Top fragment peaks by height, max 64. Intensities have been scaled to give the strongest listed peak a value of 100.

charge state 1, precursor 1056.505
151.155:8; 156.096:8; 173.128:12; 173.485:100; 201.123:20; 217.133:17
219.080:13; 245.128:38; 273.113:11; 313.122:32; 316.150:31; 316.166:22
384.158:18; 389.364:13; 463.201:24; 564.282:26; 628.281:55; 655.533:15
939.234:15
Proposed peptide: SLDIPFAM[Oxidation]F 99%
Mods: oxidation on M8 | Chemical formula: C50H73N9O14S | Monoisotopic mass: 1055.4998 Da | Matched intensity: 50% | Protein match: Autophagy-related protein 13 (ATG13, O75143) | Protein positions: 389-397
Matched peaks: 173.128 a2, 201.123 b2, 313.122 y2, 316.150 b3, 316.166 PFA internal, 384.158 y3, 463.201 PFAM[Oxidation] internal, 564.282 y5-CH4SO, 628.281 y5

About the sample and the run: Sample species: Homo sapiens. Recorded for this sample: run type: fraction series; strain: SK-N-MC expressing HLA-A*02:01; material: cells; health: Ewing sarcoma; treatment: untreated; extract: HLA class I peptides (bb7.2 immunoprecipitation); fraction: 10. These peptides were analyzed without prior protease digestion. Note that the instrument was Orbitrap Fusion.